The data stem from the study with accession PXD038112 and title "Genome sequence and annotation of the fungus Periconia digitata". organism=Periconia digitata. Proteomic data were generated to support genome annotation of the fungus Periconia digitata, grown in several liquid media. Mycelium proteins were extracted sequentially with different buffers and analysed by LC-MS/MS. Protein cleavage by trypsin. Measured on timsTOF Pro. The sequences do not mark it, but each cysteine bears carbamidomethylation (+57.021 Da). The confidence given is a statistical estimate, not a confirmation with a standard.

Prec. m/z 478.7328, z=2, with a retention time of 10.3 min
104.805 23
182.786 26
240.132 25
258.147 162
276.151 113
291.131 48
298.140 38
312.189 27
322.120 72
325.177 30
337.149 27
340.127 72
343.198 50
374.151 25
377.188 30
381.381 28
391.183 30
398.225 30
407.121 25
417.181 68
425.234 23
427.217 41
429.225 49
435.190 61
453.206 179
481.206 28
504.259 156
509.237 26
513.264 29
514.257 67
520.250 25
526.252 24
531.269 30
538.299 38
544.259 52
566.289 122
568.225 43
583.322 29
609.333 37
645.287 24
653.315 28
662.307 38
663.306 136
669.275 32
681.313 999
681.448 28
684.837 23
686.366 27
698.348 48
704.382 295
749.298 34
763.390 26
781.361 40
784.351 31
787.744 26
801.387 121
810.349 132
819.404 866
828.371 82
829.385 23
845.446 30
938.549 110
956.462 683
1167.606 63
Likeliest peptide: HDSLLDEK
Posterior probability: 0.99
Close rivals: none
Modified residues: none | Molecular formula: C40H65N11O16 | Precursor error: -10.5 ppm | Cleavages seen: 7 of 7 | Species: Periconia digitata | Residues the ladder does not order: none
Fragment matches: 276.151 is y2, 391.183 is y3, 504.259 is y4, 704.382 is y6, 819.404 is y7, 340.127 is b3, 453.206 is b4, 566.289 is b5, 681.313 is b6, 810.349 is b7, 258.147 is y2-H2O, 374.151 is y3-NH3, 686.366 is y6-H2O, 801.387 is y7-H2O, 322.120 is b3-H2O, 435.190 is b4-H2O, 663.306 is b6-H2O, 956.462 is parent